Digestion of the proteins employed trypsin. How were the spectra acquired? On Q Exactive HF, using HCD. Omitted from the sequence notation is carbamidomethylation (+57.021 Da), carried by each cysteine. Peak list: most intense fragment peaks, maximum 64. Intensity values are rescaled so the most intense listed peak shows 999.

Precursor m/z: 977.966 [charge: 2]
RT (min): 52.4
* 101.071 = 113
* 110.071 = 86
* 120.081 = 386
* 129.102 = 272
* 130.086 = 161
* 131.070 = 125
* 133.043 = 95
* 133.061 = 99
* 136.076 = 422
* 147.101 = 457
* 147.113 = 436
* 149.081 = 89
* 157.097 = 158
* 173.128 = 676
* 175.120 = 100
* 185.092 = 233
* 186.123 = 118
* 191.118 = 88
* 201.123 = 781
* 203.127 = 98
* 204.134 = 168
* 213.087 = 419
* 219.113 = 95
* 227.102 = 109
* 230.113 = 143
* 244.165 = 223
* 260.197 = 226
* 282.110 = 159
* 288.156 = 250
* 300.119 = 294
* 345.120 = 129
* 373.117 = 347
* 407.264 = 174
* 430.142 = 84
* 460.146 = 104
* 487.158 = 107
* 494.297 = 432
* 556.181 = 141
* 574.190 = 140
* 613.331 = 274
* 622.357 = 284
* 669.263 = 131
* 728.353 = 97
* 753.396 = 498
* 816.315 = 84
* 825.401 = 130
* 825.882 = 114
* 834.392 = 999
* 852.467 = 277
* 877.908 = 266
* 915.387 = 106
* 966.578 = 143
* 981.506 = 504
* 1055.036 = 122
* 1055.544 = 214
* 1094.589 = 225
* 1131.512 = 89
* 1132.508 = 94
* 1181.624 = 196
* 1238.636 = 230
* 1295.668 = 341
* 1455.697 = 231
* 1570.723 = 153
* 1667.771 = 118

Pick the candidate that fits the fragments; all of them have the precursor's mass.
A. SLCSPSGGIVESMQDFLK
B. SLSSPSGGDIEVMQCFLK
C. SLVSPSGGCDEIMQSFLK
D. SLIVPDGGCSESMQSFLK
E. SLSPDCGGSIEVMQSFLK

Answer: E

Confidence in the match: secure, 99%
Annotation:
* 101.07 = imm(Q)
* 120.08 = imm(F)
* 129.10 = y1-H2O+
* 130.09 = y1-NH3+
* 133.04 = imm(C(cam))
* 147.11 = y1+
* 157.10 = SP-CO internal
* 173.13 = a2+
* 185.09 = SP internal
* 201.12 = b2+
* 213.09 = PD internal
* 260.20 = y2+
* 282.11 = SPD-H2O internal
* 288.16 = b3+
* 300.12 = SPD internal
* 373.12 = PDC internal
* 407.26 = y3+
* 430.14 = PDCG internal
* 460.15 = SPDC internal
* 487.16 = PDCGG internal
* 494.30 = y4+
* 574.19 = PDCGGS internal
* 622.36 = y5+
* 728.35 = y13++
* 753.40 = y6+
* 825.88 = y15-NH3++
* 834.39 = y15++
* 852.47 = y7+
* 877.91 = y16++
* 981.51 = y8+
* 1094.59 = y9+
* 1181.62 = y10+
* 1238.64 = y11+
* 1295.67 = y12+
* 1455.70 = y13+
* 1570.72 = y14+
* 1667.77 = y15+